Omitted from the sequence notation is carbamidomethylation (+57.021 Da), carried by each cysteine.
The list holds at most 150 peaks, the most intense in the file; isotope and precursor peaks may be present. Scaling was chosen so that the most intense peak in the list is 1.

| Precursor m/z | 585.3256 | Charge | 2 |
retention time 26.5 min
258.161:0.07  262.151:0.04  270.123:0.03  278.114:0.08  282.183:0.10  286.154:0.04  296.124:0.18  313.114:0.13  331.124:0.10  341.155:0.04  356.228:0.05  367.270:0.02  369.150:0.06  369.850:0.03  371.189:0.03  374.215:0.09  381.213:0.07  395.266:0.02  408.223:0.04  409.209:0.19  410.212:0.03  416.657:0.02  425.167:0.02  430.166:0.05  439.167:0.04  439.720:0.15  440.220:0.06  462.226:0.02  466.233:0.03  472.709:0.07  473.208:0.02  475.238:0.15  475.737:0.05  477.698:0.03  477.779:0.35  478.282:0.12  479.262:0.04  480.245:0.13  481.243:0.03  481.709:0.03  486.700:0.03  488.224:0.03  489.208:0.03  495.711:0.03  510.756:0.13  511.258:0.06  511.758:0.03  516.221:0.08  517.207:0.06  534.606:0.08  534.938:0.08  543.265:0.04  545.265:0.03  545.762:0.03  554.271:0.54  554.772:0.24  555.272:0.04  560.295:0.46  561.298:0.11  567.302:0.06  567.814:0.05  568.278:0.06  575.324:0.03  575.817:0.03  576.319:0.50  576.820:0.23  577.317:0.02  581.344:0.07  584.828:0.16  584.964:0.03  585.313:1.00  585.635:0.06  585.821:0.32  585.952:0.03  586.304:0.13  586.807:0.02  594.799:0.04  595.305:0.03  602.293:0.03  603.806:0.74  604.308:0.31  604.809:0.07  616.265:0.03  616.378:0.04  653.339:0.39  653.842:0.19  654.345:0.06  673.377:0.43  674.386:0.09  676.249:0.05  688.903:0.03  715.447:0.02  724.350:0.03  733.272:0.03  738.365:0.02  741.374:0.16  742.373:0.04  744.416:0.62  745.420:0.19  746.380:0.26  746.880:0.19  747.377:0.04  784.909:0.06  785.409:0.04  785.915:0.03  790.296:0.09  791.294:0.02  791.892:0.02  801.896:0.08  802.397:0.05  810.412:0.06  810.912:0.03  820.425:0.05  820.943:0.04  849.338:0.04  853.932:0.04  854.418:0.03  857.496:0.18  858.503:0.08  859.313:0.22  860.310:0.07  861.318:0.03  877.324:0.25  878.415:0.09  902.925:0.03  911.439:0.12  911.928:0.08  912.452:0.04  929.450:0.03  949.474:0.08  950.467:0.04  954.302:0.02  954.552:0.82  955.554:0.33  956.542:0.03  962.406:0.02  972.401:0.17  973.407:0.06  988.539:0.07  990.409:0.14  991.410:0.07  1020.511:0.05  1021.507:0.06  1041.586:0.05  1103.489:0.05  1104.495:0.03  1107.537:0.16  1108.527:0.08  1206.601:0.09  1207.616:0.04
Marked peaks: 282.183 [int(PLA)], 296.124 [b3-NH3], 374.215 [y3], 395.266 [int(PLAL)], 408.223 [b4-H2O], 409.209 [b4-NH3], 410.212 [b4-NH3 isotope], 477.779 [y8 2+], 478.282 [y8 2+ isotope], 479.262 [b5-H2O], 480.245 [b5-NH3], 543.265 [y4-NH3], 560.295 [y4], 561.298 [y4 isotope], 576.319 [precursor-H2O 2+], 576.820 [precursor-H2O 2+ isotope], 577.317 [precursor-H2O 2+ 2nd isotope], 581.344 [int(PLALW)], 673.377 [y5], 674.386 [y5 isotope], 744.416 [y6], 745.420 [y6 isotope], 857.496 [y7], 858.503 [y7 isotope], 954.552 [y8], 955.554 [y8 isotope], 1041.586 [y9]
Putative IDs:
1. QSPLALWQAR	99%
Modifications: none
Calculated monoisotopic mass: 1168.6353 Da
Precursor mass error: +1.2 ppm
Share of listed intensity explained: 34%
Backbone bonds with an ion: 7 of 9
From protein: Porphobilinogen deaminase (hemC, Q1D8Z8)
Organism: Myxococcus xanthus

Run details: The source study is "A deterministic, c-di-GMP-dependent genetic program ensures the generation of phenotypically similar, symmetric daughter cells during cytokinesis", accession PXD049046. Sample: Myxococcus xanthus. Sample details: material: cells; treatment: biotin 100 µM and cephalexin 35 µg/ml; time: 4 h; medium: 1% CTT liquid medium; extract: streptavidin enrichment of biotinylated proteins, on-bead tryptic digest. Digested with trypsin. Peptides were fragmented with HCD and the spectra were recorded on Orbitrap Exploris 480.